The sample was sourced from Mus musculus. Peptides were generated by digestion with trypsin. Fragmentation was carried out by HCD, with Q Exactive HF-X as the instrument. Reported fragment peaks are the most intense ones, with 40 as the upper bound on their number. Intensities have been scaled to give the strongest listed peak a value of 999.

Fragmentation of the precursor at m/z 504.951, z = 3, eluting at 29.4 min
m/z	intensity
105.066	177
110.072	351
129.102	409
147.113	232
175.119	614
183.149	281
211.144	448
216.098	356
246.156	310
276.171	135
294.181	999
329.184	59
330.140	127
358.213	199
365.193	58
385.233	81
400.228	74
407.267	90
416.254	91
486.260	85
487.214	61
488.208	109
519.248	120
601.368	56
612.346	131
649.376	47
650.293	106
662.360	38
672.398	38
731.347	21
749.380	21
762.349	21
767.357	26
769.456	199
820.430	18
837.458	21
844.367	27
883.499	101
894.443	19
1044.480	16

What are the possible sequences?
SQLSTINPAGKPTAK
Match confidence: very strong, 99%
Not ruled out: n/a

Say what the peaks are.
y1: 147.113
y4: 416.254
y6: 601.368
y7: 672.398
y8: 769.456
y8^2+: 385.233
y9: 883.499
y13^2+: 649.376
b2: 216.098
b3: 329.184
y1-H2O: 129.102

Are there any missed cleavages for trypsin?
No, none.